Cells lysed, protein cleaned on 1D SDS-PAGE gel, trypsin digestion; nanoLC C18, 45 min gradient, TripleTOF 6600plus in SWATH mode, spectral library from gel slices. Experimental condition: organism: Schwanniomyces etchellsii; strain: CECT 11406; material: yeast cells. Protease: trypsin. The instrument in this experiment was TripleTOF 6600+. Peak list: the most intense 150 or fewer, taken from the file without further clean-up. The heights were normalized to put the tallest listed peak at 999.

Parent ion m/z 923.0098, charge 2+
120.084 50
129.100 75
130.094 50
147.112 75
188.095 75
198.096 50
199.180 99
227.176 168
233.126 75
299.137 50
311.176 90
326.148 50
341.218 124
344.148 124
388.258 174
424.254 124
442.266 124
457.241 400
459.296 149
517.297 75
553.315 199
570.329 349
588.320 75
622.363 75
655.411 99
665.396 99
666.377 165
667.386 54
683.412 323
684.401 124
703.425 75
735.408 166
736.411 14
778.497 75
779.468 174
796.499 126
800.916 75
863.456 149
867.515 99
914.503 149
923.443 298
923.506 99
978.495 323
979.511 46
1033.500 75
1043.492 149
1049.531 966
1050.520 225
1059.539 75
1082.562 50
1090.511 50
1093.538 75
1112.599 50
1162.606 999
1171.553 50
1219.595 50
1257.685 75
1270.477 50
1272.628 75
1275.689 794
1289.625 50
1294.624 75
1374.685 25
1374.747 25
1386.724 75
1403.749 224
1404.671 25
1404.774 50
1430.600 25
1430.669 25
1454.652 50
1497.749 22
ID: LINTQLIADQFAEQLK
Probability: 0.99
Also possible: none
Mods: none
Molecular formula: C83H137N21O26
Calculated mass: 1844.0044 Da
Explained intensity: 68%
Precursor neutral mass: 1844.005 Da
Explained peaks: 1162.61 is y10 | 1049.53 is y9 | 1275.69 is y11 | 457.24 is internal-INTQ | 570.33 is b5 | 683.41 is b6 | 978.50 is y8 | 1403.75 is y12 | 388.26 is y3 | 779.47 is b7-NH3 | 227.18 is b2 | 735.41 is y6 | 666.38 is b6-NH3 | 863.46 is y7 | 914.50 is precursor-NH3^2 | 796.50 is b7 | 341.22 is b3 | 424.25 is b4-H2O | 442.27 is b4 | 199.18 is a2 | 655.41 is a6 | 665.40 is b6-H2O | 867.52 is b8 | 1386.72 is y12-NH3 | 147.11 is y1 | 517.30 is y4 | 778.50 is b7-H2O | 800.92 is y14-H2O^2 | 1257.69 is b11 | 736.41 is y6 isotope